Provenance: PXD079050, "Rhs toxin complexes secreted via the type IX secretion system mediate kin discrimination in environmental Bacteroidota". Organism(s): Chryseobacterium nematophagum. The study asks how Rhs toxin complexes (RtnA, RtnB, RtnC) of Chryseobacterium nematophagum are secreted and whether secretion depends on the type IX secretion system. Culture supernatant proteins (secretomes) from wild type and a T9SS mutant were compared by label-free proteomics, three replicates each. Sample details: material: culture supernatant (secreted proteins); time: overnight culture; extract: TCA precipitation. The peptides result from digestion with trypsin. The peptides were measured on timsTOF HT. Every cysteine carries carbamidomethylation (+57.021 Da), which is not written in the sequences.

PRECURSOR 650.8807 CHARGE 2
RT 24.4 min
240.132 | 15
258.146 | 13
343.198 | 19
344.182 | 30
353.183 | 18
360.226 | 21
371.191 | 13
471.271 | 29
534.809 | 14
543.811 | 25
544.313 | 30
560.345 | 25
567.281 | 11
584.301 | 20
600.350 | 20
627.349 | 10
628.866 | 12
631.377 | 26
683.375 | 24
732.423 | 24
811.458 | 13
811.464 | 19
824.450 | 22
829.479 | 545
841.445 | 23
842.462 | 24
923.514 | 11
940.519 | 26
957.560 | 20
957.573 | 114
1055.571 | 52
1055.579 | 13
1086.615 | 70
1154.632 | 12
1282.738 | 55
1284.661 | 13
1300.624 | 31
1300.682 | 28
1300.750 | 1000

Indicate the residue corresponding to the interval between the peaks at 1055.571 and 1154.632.
The peaks are 99.061 apart, matching valine (V) with residue mass 99.068.

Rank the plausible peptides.
TLEKPTATVNVK (prob. 0.99)

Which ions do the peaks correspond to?
360.226: y3, 560.345: y5, 631.377: y6, 732.423: y7, 829.479: y8, 957.573: y9, 1086.615: y10, 543.811: y10++, 600.350: y11++, 344.182: b3, 842.462: b8, 471.271: b9++, 1055.571: b10, 1154.632: b11, 343.198: y3-NH3, 811.464: y8-H2O, 534.809: y10-H2O++, 824.450: b8-H2O, 923.514: b9-H2O, 1300.750: prec, 240.132: internal EK-H2O, 258.146: internal EK, 371.191: internal PTAT, 584.301: internal PTATVN, 544.313: y10++ isotope

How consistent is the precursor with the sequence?
The calculated m/z is 650.8772, so the error is +5.4 ppm.

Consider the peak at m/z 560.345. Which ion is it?
Assignment for m/z 560.345: y5, i.e. the last 5 residues (TVNVK), charge 1+.

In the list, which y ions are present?
y3, y5, y6, y7, y8, y9, y10 and y11.